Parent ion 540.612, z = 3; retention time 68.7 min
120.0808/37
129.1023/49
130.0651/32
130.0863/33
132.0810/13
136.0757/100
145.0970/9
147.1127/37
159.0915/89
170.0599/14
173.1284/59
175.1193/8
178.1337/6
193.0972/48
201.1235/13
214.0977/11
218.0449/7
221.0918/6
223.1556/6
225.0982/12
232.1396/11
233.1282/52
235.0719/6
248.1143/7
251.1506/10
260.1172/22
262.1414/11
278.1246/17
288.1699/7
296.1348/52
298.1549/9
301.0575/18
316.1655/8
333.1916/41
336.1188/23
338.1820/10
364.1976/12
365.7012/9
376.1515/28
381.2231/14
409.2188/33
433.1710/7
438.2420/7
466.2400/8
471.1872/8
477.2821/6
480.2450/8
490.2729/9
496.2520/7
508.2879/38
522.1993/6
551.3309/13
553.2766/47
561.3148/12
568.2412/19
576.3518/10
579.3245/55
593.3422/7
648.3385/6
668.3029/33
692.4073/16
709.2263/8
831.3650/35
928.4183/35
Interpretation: ASHIVALPYDGYWK, probability 99%
Explained intensity: 67%
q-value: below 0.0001
Protein match: Mannose-6-phosphate isomerase family protein (BG04_3431, A0A0B6AD72)
Fragment annotation:
  147.11 y1
  333.19 y2
  496.25 y3
  553.28 y4
  668.30 y5
  831.37 y6
  928.42 y7
  296.13 b3
  409.22 b4
  508.29 b5
  579.32 b6
  692.41 b7
  129.10 y1-H2O
  130.09 y1-NH3
  316.17 y2-NH3
  278.12 b3-H2O
  490.27 b5-H2O
  561.31 b6-H2O
  381.22 a4
  551.33 a6
  193.10 int. GY-CO
  221.09 int. GY
  223.16 int. HI-CO
  225.10 int. SH
  251.15 int. HI
  336.12 int. YDG
  338.18 int. SHI
  376.15 int. PYD
  433.17 int. PYDG
  522.20 int. DGYW
  136.08 immonium Y
  159.09 immonium W

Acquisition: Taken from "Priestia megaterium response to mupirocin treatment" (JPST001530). This sample is of Priestia megaterium NBRC 15308 = ATCC 14581 origin. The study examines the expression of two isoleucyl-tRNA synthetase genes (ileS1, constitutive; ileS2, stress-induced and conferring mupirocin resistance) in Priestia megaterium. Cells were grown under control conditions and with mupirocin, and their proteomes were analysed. Sample conditions: strain: NBRC 15308 (ATCC 14581). Proteins were cut into peptides with trypsin. MS/MS acquired on Q Exactive.